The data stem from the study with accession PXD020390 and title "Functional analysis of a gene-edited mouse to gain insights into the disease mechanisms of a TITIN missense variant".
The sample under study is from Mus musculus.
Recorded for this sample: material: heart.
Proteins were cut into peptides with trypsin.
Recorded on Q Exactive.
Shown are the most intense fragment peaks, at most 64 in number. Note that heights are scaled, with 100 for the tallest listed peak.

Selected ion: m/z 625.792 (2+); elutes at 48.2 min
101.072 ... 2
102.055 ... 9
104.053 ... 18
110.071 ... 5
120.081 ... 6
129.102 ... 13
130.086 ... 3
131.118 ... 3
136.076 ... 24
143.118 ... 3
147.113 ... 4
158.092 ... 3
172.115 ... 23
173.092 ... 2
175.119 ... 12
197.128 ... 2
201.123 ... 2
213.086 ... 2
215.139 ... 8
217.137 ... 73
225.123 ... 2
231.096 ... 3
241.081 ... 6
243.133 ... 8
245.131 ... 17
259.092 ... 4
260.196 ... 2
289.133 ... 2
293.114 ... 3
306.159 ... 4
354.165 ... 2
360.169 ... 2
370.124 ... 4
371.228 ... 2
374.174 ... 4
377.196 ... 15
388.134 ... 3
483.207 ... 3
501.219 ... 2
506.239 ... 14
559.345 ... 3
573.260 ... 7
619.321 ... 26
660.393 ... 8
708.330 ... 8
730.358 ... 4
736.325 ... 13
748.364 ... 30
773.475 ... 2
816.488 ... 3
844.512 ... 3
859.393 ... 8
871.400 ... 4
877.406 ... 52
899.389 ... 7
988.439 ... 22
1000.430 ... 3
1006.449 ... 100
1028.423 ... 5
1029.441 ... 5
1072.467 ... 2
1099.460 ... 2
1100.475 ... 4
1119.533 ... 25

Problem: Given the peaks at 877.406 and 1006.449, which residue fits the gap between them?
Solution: Peak-to-peak difference 129.043; matches glutamate (E), residue mass 129.043.

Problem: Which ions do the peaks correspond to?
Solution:
175.119	y1 +R
306.159	y2 +M
377.196	y3 +A
506.239	y4 +E
619.321	y5 +L
748.364	y6 +E
877.406	y7 +E
1006.449	y8 +E
1119.533	y9 +L
245.131	b2 +ML
374.174	b3 +E
158.092	y1-NH3
289.133	y2-NH3
360.169	y3-NH3
730.358	y6-H2O
859.393	y7-H2O
988.439	y8-H2O
217.137	a2
215.139	int. LE-CO
225.123	int. LE-H2O
231.096	int. EE-CO
241.081	int. EE-H2O
243.133	int. LE
259.092	int. EE
370.124	int. EEE-H2O
388.134	int. EEE
501.219	int. LEEE
102.055	Imm-E
104.053	Imm-M

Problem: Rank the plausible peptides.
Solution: {"MLEEELEAMR": "99%"}
Probably co-isolated: RTEEGYYEAITAVELK [z=3] - y1 147.113, y2 260.196, y5 559.345, b5 573.260, y6 660.393, b6 736.325, y7 773.475, y8 844.512, b7 899.389, b9 1099.460